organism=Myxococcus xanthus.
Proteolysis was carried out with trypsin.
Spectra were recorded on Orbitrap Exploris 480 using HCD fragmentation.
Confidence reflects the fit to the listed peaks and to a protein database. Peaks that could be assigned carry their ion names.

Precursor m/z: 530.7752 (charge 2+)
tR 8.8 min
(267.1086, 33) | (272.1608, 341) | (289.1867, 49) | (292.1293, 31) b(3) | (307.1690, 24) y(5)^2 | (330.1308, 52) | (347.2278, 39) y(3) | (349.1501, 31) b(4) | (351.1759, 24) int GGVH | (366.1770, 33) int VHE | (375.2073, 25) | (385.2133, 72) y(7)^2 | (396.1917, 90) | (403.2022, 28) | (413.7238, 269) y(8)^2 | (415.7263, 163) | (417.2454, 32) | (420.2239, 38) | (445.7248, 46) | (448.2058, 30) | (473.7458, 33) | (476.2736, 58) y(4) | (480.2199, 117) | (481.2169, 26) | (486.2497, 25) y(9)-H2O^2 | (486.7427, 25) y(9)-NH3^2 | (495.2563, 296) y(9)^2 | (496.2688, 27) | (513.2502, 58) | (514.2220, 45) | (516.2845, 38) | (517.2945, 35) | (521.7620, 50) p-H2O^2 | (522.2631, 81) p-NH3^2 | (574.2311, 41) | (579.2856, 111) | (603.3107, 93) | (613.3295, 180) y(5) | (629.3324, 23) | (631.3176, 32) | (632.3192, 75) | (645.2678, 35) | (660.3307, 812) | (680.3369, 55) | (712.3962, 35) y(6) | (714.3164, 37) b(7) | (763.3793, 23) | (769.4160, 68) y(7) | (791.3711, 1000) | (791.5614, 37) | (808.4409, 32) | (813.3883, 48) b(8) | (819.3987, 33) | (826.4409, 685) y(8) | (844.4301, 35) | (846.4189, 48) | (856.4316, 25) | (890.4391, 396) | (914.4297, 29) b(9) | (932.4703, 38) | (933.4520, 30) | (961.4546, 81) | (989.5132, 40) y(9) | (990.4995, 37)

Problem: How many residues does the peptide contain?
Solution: Length: 10 residues.

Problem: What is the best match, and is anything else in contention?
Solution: AYGGVHEVTK
Estimated confidence: firm
Probably mixed in: TAVMGGEQAAK (2+), giving 272.1608 = b(3) | 289.1867 = y(3) | 403.2022 = b(4) | 417.2454 = y(4) | 603.3107 = y(6) | 660.3307 = y(7) | 791.3711 = y(8) | 890.4391 = y(9)